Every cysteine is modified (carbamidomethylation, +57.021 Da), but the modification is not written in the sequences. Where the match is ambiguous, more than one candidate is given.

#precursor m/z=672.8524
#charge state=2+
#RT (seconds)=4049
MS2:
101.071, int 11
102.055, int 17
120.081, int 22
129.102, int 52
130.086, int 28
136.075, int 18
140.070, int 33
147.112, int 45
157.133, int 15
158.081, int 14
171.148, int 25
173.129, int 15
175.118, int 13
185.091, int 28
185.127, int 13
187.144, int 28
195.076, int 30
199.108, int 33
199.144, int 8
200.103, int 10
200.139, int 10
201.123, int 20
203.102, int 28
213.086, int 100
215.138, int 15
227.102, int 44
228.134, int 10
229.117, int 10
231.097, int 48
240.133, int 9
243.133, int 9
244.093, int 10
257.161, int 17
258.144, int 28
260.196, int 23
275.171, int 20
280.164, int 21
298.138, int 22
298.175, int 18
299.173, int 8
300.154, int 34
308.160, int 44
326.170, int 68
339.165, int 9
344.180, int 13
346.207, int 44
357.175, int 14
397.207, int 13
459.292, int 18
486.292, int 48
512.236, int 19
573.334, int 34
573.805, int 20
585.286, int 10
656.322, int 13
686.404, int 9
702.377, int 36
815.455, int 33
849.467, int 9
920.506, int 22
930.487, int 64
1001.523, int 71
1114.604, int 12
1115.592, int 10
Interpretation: ETIADLENLAQK (confident)
Modified residues: none
Theoretical neutral mass: 1343.6933 Da
Error: -2.2 ppm
Intensity explained: 65%
Bonds covered: 10 of 11
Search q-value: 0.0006
Organism: Phaeocystis antarctica
Observed mass: 1343.690 Da
Peptide ends: one end was not made by the enzyme
Order taken from the database: E1-T2
Marked peaks:
* 213.086 = b2-H2O
* 1001.523 = y9
* 326.170 = b3-H2O
* 930.487 = y8
* 129.102 = y1-H2O
* 231.097 = b2
* 147.112 = y1
* 346.207 = y3
* 702.377 = y6
* 300.154 = int. IAD
* 573.334 = y5
* 815.455 = y7
* 203.102 = a2
* 258.144 = y2-NH3
* 187.144 = int. TI-CO
* 130.086 = y1-NH3
* 275.171 = y2
* 201.123 = int. DL-CO
* 512.236 = b5-H2O
* 459.292 = y4
* 257.161 = y2-H2O
* 102.055 = a1
* 157.133 = int. IA-CO
* 215.138 = int. TI
* 357.175 = int. LEN
* 344.180 = b3
* 185.127 = int. IA
* 397.207 = b4-H2O
* 1114.604 = y10
* 101.071 = Q immonium
* 200.103 = int. AQ
* 229.117 = int. DL
* 244.093 = int. EN
* 200.139 = int. NL-CO
* 228.134 = int. NL
* 339.165 = int. LEN-H2O
* 243.133 = int. LE
* 299.173 = int. NLA

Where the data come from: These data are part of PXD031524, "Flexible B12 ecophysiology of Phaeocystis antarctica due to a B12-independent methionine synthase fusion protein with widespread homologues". Derived from Phaeocystis antarctica. The proteins had been digested by trypsin. The mass spectrometer used for acquisition was Q Exactive.